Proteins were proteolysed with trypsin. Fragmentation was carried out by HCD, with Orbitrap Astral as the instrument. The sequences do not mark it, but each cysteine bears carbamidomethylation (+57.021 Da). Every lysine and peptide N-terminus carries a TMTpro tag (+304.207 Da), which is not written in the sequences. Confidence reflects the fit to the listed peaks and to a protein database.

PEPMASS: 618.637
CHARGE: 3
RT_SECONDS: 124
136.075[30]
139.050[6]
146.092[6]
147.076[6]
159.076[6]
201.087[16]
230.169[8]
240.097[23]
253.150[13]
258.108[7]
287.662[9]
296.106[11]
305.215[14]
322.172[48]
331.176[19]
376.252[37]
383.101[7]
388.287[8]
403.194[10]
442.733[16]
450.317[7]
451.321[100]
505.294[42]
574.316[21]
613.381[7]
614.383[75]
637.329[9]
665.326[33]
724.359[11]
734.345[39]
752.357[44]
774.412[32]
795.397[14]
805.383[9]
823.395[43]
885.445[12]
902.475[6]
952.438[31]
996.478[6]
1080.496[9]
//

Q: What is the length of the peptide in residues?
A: 10 residues.

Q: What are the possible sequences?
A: AECSAEQCYK
Confidence: 0.99

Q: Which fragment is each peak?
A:
136.075 → imm(Y)
159.076 → internal SA
201.087 → internal AE
240.097 → internal EQ-H2O
258.108 → internal EQ
305.215 → whole tag
376.252 → b1
451.321 → y1
505.294 → b2
614.383 → y2
637.329 → a3
665.326 → b3
724.359 → a4
734.345 → b4-H2O
752.357 → b4
774.412 → y3
795.397 → a5
805.383 → b5-H2O
823.395 → b5
885.445 → y4-NH3
902.475 → y4
952.438 → b6
1080.496 → b7

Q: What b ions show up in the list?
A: b1, b2, b3, b4, b5, b6 and b7.